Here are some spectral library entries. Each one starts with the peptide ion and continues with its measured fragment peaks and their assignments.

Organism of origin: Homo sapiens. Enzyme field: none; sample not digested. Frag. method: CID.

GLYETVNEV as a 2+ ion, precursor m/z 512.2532
663.336;100 = b(6),
361.172;78 = y(3),
561.288;59 = y(5),
463.219;54 = b(4),
906.422;25 = b(8),
447.223;21,
645.325;20 = b(6)-18,
756.350;15,
244.093;13 = int. NE,
857.398;11,
777.377;10 = b(7),
564.267;9 = b(5),
690.331;9 = y(6),
267.134;9,
460.241;8 = y(4),
456.229;7,
334.176;7 = b(3),
494.733;7,
544.260;7 = y(5)-17,
905.446;7,
372.678;7,
481.289;5,
166.086;5,
229.118;5 = y(2)-18,
543.291;5,
399.169;5,
438.218;5,
888.410;5 = b(8)-18,
293.113;4 = int. YE,
344.145;4 = y(3)-17,
494.245;4,
889.402;4 = b(8)-17,
625.310;4,
453.714;4,
420.197;4,
853.395;4 = y(7),
247.129;3 = y(2),
808.429;3,
446.748;3,
343.162;3 = y(3)-18,
429.203;3,
435.224;3 = a(4),
706.401;3,
226.082;3 = int. NE-18,
444.209;3 = int. ETVN,
151.132;3,
797.334;2,
503.744;2 = p-17^2,
429.742;2,
759.369;2 = b(7)-18,
215.139;2,
489.248;2,
776.403;2,
178.249;2,
493.733;2,
497.740;2,
839.389;2,
398.178;2,
693.400;2,
183.113;2,
599.399;2,
447.716;2,
289.154;2,
488.739;2
Reliability: 99%